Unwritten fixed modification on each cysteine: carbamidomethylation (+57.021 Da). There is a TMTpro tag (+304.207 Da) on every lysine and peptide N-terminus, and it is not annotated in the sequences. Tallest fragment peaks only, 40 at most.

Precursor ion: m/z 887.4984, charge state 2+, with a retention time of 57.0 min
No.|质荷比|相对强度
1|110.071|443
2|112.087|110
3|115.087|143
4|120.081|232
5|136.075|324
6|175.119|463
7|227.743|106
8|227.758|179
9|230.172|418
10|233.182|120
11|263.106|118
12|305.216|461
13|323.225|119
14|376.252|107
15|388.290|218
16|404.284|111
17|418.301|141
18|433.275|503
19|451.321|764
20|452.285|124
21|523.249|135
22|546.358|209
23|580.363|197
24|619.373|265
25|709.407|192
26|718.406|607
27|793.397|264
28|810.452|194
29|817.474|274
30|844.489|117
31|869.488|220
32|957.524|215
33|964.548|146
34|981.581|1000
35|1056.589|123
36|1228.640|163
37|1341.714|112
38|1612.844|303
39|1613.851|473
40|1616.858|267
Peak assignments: y1 (451.321); y2 (580.363); y3 (709.407); y4 (810.452); y5 (957.524); y6 (1056.589); y8 (1228.640); y9 (1341.714); b1 (433.275); b2 (546.358); b4 (718.406); b5 (817.474); b6 (964.548); imm. F (120.081); cleaved tag (305.216)
Leading candidate: QLGDVFTEEK [0.99]
PTMs: only the fixed ones
Molecular formula: C67[13C]14H130N14[15N]4O25
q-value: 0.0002
Stretches of unproven order: G3-D4

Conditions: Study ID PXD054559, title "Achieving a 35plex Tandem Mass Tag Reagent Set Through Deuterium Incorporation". Sample from Homo sapiens. Enzyme used for proteolysis: trypsin. The spectra were recorded with HCD fragmentation.